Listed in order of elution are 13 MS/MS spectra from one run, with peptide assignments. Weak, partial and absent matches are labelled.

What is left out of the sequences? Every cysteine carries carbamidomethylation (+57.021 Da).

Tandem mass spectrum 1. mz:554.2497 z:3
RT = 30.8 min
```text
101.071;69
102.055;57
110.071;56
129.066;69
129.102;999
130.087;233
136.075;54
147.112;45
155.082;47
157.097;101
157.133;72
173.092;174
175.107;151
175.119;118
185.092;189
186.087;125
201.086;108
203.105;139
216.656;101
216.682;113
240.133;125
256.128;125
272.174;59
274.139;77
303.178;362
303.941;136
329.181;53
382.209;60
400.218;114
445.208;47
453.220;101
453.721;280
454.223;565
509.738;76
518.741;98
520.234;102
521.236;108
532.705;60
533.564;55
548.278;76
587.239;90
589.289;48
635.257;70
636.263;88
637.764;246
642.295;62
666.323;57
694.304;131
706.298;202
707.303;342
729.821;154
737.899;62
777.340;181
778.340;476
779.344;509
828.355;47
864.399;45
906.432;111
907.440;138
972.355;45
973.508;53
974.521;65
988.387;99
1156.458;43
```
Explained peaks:
175.12	y_1 +R
303.18	y_2 +Q
642.30	y_5 +HSD
828.36	y_7 +AD
988.39	y_8 +C
587.24	y_10²⁺ +NA
637.76	y_11²⁺ +T
694.30	y_12²⁺ +L
729.82	y_13²⁺ +A
203.11	b_2 +TT
274.14	b_3 +A
1156.46	y_10-NH3
185.09	b_2-H2O
256.13	b_3-H2O
175.11	a_2
329.18	int LTN
400.22	int ALTN
101.07	imm(Q)
110.07	imm(H)
What it could be:
- TTALTNACADHSDQR (almost certain)
Modified residues: only the fixed ones | Molecular formula: C64H105N23O27S | Monoisotopic mass: 1659.7271 Da | Precursor mass error: +0.1 ppm | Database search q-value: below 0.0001 | Species: Mus musculus

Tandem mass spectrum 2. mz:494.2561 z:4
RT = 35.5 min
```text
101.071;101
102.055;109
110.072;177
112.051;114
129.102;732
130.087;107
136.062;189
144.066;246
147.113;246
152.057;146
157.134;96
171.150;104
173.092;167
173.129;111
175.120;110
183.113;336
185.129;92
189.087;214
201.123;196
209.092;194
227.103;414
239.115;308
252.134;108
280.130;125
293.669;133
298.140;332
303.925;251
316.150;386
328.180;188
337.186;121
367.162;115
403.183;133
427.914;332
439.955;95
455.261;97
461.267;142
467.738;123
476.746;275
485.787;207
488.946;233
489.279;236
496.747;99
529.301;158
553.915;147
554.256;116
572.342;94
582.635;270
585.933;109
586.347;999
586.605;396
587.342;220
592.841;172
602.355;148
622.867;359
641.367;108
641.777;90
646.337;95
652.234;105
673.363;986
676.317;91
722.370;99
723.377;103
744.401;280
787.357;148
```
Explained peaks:
147.11	y_1 +K
646.34	y_6
485.79	y_9²⁺ +PVK
529.30	y_10²⁺ +S
722.37	y_13²⁺ +EEQ
582.64	y_16³⁺ +SSK
316.15	b_3 +EVS
403.18	b_4 +S
129.10	y_1-H2O
130.09	y_1-NH3
298.14	b_3-H2O
102.06	a_1
201.12	a_2
101.07	imm(Q)
What it could be:
- EVSSKEEQSPVKAEVAEK (highly likely)
Modified residues: none | Molecular formula: C83H140N22O33 | Monoisotopic mass: 1972.9953 Da | Precursor mass error: -0.0 ppm | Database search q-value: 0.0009 | Species: Mus musculus

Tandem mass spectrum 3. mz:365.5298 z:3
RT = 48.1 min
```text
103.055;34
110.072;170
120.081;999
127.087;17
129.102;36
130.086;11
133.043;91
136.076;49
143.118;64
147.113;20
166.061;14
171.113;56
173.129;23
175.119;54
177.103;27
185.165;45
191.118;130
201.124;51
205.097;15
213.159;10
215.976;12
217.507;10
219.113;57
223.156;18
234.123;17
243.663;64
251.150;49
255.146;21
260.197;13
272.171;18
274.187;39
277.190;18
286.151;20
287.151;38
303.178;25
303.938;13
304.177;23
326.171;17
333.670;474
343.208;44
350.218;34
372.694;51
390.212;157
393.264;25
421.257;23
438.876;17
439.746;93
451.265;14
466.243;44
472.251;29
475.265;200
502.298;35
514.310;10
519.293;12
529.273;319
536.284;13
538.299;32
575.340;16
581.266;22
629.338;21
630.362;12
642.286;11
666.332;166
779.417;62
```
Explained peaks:
175.12	y_1 +R
303.18	y_2 +Q
466.24	y_3 +Y
581.27	y_4 +D
304.18	b_2 +FR
514.31	b_4 +PL
629.34	b_5 +D
286.15	y_2-NH3
287.15	b_2-NH3
326.17	int PLD
120.08	imm(F)
136.08	imm(Y)
What it could be:
- FRPLDYQR (almost certain)
Modified residues: none | Molecular formula: C50H75N15O13 | Monoisotopic mass: 1093.5669 Da | Precursor mass error: +0.6 ppm | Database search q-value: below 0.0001 | Species: Mus musculus
Looks chimeric with: FAVLHGEAPR/3 at m/z 366.20, with b_2 219.11, y_2 272.17, y_3 343.21, y_4 472.25, y_5 529.27, y_6 666.33, y_7 779.42

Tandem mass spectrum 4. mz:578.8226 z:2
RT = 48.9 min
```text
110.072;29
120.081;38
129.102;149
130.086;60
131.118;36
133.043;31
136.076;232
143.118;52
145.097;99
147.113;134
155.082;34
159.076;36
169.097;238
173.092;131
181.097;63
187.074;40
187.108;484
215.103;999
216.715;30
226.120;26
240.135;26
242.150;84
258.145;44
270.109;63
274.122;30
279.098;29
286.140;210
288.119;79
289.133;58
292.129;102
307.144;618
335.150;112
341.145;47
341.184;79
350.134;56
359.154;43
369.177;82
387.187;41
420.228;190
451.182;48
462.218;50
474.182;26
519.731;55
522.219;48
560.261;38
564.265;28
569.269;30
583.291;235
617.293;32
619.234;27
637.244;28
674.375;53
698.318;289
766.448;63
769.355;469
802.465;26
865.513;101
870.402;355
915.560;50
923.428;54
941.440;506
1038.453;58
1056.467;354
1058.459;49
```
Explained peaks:
147.11	y_1 +K
766.45	y_7
865.51	y_8 +V
292.13	b_2 +YQ
129.10	y_1-H2O
130.09	y_1-NH3
274.12	b_2-H2O
120.08	imm(F)
136.08	imm(Y)
What it could be:
- YQVFSAVSKK (highly likely)
Modified residues: none | Molecular formula: C54H85N13O15 | Monoisotopic mass: 1155.6288 Da | Precursor mass error: +1.6 ppm | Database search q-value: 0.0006 | Species: Mus musculus
Looks chimeric with: VDATADYICK/2 at m/z 578.27, with b_2 215.10, b_3 286.14, y_2 307.14, b_4 387.19, y_3 420.23, y_4 583.29, y_5 698.32, y_6 769.36, y_7 870.40, y_8 941.44, y_9 1056.47

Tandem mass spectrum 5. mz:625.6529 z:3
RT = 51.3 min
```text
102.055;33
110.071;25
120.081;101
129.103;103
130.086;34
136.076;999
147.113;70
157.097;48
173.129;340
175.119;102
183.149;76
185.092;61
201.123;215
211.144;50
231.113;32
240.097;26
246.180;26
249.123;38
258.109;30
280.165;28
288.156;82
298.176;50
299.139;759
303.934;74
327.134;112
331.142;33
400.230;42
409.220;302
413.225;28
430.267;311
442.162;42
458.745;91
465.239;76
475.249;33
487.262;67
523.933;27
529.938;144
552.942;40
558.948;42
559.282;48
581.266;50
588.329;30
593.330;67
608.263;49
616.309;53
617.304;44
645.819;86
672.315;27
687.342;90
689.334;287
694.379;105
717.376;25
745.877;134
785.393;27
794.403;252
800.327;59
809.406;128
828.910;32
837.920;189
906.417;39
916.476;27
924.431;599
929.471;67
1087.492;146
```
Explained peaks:
175.12	y_1 +R
400.23	y_4 +PAG
487.26	y_5 +S
616.31	y_6 +E
687.34	y_7 +A
458.75	y_9²⁺ +TK
617.30	y_12²⁺ +TTD
645.82	y_13²⁺ +G
689.33	y_14²⁺ +S
745.88	y_15²⁺ +L
794.40	y_16²⁺ +P
529.94	y_16³⁺
837.92	y_17²⁺ +S
558.95	y_17³⁺
201.12	b_2 +SL
288.16	b_3 +S
785.39	y_16-H2O²⁺
828.91	y_17-H2O²⁺
173.13	a_2
280.17	int LSP-H2O
298.18	int LSP
102.06	imm(E)
559.28	y_17³⁺ iso1
What it could be:
- SLSPLSGTTDTKAESPAGR (almost certain)
Modified residues: none | Molecular formula: C77H131N23O31 | Monoisotopic mass: 1873.9381 Da | Precursor mass error: -0.7 ppm | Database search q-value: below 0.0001 | Species: Mus musculus
Looks chimeric with: YYDDTYPSVK/2 at m/z 625.78, with y_1 147.11, y_2 246.18, b_2 327.13, y_4 430.27, b_3 442.16, y_5 593.33, y_6 694.38, y_7 809.41, y_8 924.43, y_9 1087.49

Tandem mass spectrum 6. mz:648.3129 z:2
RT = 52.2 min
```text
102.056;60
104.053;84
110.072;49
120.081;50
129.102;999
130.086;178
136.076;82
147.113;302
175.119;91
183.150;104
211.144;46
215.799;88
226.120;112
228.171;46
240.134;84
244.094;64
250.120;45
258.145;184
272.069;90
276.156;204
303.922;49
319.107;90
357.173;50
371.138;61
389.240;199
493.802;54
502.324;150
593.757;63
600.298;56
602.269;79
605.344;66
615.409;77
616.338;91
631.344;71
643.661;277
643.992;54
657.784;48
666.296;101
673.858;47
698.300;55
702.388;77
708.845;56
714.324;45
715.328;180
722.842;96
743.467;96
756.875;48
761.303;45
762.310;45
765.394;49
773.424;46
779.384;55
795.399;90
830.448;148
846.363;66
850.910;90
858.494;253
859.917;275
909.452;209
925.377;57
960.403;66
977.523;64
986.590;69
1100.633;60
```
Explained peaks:
175.12	y_1 +R
631.34	y_5
702.39	y_6 +A
773.42	y_7 +A
830.45	y_8 +G
977.52	y_9 +F
319.11	b_3 +CGT
120.08	imm(F)
What it could be:
- CGTFGAASLQQR (highly likely)
Modified residues: only the fixed ones | Molecular formula: C53H86N18O18S | Monoisotopic mass: 1294.6088 Da | Precursor mass error: +1.9 ppm | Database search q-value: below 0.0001

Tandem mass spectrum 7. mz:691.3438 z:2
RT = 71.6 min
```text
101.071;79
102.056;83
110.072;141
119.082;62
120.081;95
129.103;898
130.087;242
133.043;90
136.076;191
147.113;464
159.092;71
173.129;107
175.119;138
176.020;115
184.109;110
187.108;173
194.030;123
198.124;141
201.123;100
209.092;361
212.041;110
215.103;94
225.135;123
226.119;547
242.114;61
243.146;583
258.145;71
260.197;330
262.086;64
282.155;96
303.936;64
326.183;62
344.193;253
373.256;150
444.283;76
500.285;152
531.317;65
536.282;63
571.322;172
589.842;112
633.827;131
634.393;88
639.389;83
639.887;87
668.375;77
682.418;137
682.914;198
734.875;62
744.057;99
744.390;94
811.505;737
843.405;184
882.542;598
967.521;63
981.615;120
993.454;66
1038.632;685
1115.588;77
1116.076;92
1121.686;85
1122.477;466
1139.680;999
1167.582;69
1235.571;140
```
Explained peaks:
147.11	y_1 +K
260.20	y_2 +I
1167.58	y_9
633.83	y_10²⁺ +V
215.10	b_2 +DV
1122.48	b_9
1235.57	b_10 +I
129.10	y_1-H2O
130.09	y_1-NH3
187.11	a_2
258.15	a_3
102.06	imm(E)
136.08	imm(Y)
159.09	imm(W)
What it could be:
- DVADRWYSEIK (almost certain)
Modified residues: none | Molecular formula: C62H92N16O20 | Monoisotopic mass: 1380.6674 Da | Precursor mass error: +4.1 ppm | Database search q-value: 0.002 | Species: Mus musculus
Looks chimeric with: NKTGVAPIIDVVR/2 at m/z 691.41, with y_1 175.12, b_2 243.15, b_3 344.19, y_3 373.26, b_5 500.29, b_6 571.32, b_7 668.38, y_7 811.51, y_8 882.54, y_9 981.62, y_10 1038.63, y_11 1139.68

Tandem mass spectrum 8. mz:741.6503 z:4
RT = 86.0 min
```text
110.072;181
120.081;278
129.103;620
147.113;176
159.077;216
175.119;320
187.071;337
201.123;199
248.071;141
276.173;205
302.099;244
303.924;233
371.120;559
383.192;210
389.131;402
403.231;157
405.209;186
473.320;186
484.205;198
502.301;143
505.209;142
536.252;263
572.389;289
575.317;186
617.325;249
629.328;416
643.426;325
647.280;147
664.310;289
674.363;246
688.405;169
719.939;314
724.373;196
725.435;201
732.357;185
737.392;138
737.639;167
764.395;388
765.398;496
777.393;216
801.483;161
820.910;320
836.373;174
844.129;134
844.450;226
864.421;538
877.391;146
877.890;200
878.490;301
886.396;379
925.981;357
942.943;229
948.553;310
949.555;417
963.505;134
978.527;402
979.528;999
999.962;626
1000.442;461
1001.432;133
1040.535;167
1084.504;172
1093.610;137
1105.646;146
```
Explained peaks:
175.12	y_1 +R
473.32	y_4 +AVK
572.39	y_5 +V
643.43	y_6 +A
844.13	y_23³⁺
159.08	b_2 +AS
820.91	b_15²⁺
925.98	b_17²⁺ +PI
737.39	prec-NH3⁴⁺
110.07	imm(H)
120.08	imm(F)
737.64	prec-NH3⁴⁺ iso1
What it could be:
- ASFKPAEDLCTLHVAPILDNQAVAVKR (highly likely)
Modified residues: only the fixed ones | Molecular formula: C131H215N37O39S | Monoisotopic mass: 2962.5699 Da | Precursor mass error: +0.8 ppm | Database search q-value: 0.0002 | Species: Mus musculus

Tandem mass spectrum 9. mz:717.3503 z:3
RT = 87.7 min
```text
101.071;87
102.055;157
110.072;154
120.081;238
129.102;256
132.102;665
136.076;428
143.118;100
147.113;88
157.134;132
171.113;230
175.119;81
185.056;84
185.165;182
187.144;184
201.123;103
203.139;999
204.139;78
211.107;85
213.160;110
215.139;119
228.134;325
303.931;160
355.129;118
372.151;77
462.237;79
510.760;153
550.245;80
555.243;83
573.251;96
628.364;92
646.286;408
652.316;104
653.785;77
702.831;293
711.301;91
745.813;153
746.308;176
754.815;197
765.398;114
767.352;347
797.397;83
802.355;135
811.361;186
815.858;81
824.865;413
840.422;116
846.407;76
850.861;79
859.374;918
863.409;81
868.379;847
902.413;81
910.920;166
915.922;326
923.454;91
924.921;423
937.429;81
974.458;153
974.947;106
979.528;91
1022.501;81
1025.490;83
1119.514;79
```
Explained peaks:
132.10	y_1 +L
203.14	y_2 +A
228.13	b_2 +LN
1119.51	b_11
646.29	b_13²⁺ +GD
702.83	b_14²⁺ +L
767.35	b_15²⁺ +E
824.87	b_16²⁺ +D
868.38	b_17²⁺ +S
924.92	b_18²⁺ +L
974.46	b_19²⁺ +V
211.11	b_2-NH3
815.86	b_16-H2O²⁺
859.37	b_17-H2O²⁺
915.92	b_18-H2O²⁺
143.12	int VA-CO
171.11	int VA
185.17	int LV-CO
201.12	int SL
213.16	int LV
102.06	imm(E)
110.07	imm(H)
What it could be:
- LNPHKDNDGGAGDLEDSLVAL (almost certain)
Modified residues: none | Molecular formula: C90H144N26O35 | Monoisotopic mass: 2149.0287 Da | Precursor mass error: +0.2 ppm | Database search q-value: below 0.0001 | Species: Mus musculus

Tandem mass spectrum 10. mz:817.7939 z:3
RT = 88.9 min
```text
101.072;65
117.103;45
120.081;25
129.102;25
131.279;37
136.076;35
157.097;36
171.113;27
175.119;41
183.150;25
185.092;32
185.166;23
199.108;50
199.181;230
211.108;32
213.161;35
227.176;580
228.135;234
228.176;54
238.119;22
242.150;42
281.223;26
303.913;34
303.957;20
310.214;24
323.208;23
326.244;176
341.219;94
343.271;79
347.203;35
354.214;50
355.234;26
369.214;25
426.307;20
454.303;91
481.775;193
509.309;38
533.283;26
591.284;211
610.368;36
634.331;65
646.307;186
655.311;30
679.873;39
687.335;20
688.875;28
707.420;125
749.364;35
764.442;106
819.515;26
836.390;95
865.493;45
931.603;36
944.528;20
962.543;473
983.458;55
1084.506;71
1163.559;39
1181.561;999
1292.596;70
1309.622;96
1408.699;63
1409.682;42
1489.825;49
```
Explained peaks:
175.12	y_1 +R
610.37	y_5
707.42	y_6 +P
354.21	y_6²⁺
764.44	y_7 +G
865.49	y_8 +T
962.54	y_9 +P
481.78	y_9²⁺
185.09	b_2 +SP
509.31	b_5 +PKV
931.60	b_9
688.88	b_13²⁺
1489.83	b_14 +L
944.53	y_9-H2O
679.87	b_13-H2O²⁺
157.10	a_2
310.21	int VPI
323.21	int PPK
341.22	int VIQ
369.21	int LPTG
101.07	imm(Q)
What it could be:
- SPPKVPIVIQDDSLPTGPPPQIR (highly likely)
Modified residues: none | Molecular formula: C111H183N29O33 | Monoisotopic mass: 2450.3533 Da | Precursor mass error: +2.7 ppm | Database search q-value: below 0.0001 | Species: Mus musculus
Looks chimeric with: ILVQPTFSDTWATR/2 at m/z 817.93, with b_2 227.18, b_3 326.24, y_3 347.20, b_4 454.30, y_4 533.28, y_5 634.33, y_6 749.36, y_7 836.39, y_8 983.46, y_9 1084.51, y_10 1181.56, y_11 1309.62

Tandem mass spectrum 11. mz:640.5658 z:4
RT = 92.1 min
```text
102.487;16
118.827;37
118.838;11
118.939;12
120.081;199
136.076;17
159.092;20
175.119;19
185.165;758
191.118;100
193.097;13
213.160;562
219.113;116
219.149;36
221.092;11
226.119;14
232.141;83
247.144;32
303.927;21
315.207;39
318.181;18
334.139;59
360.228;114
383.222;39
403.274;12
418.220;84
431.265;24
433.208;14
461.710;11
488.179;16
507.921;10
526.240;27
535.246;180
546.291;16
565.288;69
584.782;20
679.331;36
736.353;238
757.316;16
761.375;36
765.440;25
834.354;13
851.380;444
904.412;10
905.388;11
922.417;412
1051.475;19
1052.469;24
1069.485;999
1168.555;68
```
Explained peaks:
765.44	y_6
383.22	y_6²⁺
761.38	y_12²⁺
507.92	y_12³⁺
221.09	b_2 +GY
193.10	a_2
136.08	imm(Y)
159.09	imm(W)
What it could be:
- GYIWNYGALPQTWEDPHLRDK (about even)
Looks chimeric with: IVFADGNFWGR/2 at m/z 641.32, with y_1 175.12, b_2 213.16, y_2 232.14, b_3 360.23, y_3 418.22, b_4 431.27, b_5 546.29, y_4 565.29, y_5 679.33, y_6 736.35, y_7 851.38, y_8 922.42, y_9 1069.49, y_10 1168.56

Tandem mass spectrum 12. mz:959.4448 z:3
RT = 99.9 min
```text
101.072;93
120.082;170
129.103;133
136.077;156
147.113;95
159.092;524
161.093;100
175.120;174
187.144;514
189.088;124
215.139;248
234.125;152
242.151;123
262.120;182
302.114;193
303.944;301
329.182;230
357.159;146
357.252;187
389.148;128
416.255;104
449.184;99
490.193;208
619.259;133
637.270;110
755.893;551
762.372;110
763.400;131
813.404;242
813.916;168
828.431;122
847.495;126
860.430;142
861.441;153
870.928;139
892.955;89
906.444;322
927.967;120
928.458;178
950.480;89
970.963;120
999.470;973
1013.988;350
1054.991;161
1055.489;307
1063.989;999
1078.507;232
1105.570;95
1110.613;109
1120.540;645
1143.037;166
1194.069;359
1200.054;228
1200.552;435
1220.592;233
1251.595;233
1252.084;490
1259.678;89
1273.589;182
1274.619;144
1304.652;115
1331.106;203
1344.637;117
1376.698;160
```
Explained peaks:
175.12	y_1 +R
847.50	y_7
755.89	y_13²⁺
813.40	y_14²⁺ +D
870.93	y_15²⁺ +D
906.44	y_16²⁺ +A
970.96	y_17²⁺ +E
999.47	y_18²⁺ +G
1063.99	y_19²⁺ +E
1120.54	y_20²⁺ +I
1194.07	y_21²⁺ +F
1251.60	y_22²⁺ +D
1344.64	y_23²⁺ +W
189.09	b_2 +TS
490.19	b_4 +WD
637.27	b_5 +F
1054.99	y_19-H2O²⁺
1055.49	y_19-NH3²⁺
357.16	b_3-H2O
619.26	b_5-H2O
161.09	a_2
187.14	int IT-CO
215.14	int IT
302.11	int WD
389.15	int SWD
449.18	int WDF
120.08	imm(F)
136.08	imm(Y)
159.09	imm(W)
What it could be:
- TSWDFIEGEADDGITYNDNLAAFRR (almost certain)
Modified residues: none | Molecular formula: C126H182N34O44 | Monoisotopic mass: 2875.3049 Da | Precursor mass error: +2.7 ppm | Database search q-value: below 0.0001 | Species: Mus musculus

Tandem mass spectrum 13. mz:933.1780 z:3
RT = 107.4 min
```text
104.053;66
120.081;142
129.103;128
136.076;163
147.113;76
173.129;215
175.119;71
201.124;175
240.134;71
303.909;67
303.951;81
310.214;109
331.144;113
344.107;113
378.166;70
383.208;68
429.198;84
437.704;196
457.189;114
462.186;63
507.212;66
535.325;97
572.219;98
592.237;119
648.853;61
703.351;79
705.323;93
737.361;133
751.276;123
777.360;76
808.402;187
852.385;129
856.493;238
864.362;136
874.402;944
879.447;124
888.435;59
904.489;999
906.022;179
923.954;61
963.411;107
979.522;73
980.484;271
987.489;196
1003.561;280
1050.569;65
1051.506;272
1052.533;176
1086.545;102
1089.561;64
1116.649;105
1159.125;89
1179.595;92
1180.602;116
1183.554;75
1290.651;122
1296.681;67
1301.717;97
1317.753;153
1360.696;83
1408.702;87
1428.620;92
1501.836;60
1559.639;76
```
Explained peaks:
175.12	y_1 +R
777.36	y_7
874.40	y_8 +P
437.70	y_8²⁺
987.49	y_9 +I
1086.55	y_10 +V
1296.68	y_12 +PL
648.85	y_12²⁺
383.21	b_3 +VPW
1317.75	b_11
1501.84	b_13 +PS
856.49	b_15²⁺ +PL
906.02	b_16²⁺ +V
429.20	y_8-NH3²⁺
310.21	int PLV
What it could be:
- VPWVCPRPLVLPSPLVIPGSNSQER (highly likely)
Modified residues: only the fixed ones | Molecular formula: C127H205N35O34S | Monoisotopic mass: 2796.5109 Da | Precursor mass error: +0.5 ppm | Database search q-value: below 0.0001 | Species: Mus musculus
Looks chimeric with: DVYEDELVPVFETVGR/2 at m/z 933.96, with b_3 378.17, b_4 507.21, b_6 751.28, b_7 864.36, y_8 904.49, y_9 1003.56, y_10 1116.65

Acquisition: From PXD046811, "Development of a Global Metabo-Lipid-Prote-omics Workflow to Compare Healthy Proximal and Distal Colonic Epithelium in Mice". This one is from Mus musculus. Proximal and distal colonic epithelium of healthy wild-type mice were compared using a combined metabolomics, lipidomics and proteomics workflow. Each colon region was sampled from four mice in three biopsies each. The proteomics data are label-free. Sample conditions: genotype: wild type; health: healthy. Proteins were cut into peptides with trypsin. The spectra come from Q Exactive HF-X, and fragmentation was by HCD.